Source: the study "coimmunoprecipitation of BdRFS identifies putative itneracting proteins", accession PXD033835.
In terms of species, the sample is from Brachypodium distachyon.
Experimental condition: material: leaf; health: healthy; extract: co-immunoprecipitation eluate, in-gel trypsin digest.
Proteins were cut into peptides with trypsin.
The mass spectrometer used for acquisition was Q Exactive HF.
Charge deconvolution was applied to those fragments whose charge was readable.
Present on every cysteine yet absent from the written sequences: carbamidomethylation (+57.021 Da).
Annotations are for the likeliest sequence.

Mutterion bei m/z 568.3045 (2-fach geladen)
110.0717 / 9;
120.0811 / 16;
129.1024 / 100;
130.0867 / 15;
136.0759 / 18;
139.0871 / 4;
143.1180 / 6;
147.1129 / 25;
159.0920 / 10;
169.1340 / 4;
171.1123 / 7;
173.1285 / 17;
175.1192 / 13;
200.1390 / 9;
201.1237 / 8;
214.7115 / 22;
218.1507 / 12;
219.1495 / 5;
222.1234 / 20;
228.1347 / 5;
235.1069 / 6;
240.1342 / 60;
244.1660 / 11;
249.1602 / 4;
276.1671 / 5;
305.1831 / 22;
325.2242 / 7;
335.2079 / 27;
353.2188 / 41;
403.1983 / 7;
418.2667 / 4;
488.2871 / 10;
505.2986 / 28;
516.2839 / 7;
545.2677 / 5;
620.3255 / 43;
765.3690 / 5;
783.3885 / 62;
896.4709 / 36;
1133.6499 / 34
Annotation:
* 147.1129 = y(1)+
* 218.1507 = y(2)+
* 305.1831 = y(3)+
* 418.2667 = y(4)+
* 505.2986 = y(5)+
* 620.3255 = y(6)+
* 783.3885 = y(7)+
* 896.4709 = y(8)+
* 240.1342 = b(2)+
* 353.2188 = b(3)+
* 516.2839 = b(4)+
* 129.1024 = y(1)-H2O+
* 130.0867 = y(1)-NH3+
* 200.1390 = y(2)-H2O+
* 201.1237 = y(2)-NH3+
* 222.1234 = b(2)-H2O+
* 335.2079 = b(3)-H2O+
* 325.2242 = a(3)+
* 488.2871 = a(4)+
* 136.0759 = imm Y
Leading candidate: [-17.0265]-QKLYDSLSAK (confidence 99%)
Calculated monoisotopic mass: 1134.5921 Da | Error: +2.1 ppm | Bonds covered: 8 of 9 | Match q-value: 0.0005 | From protein: aspartate transaminase (LOC100831644, I1IDH8) | Organism: Brachypodium distachyon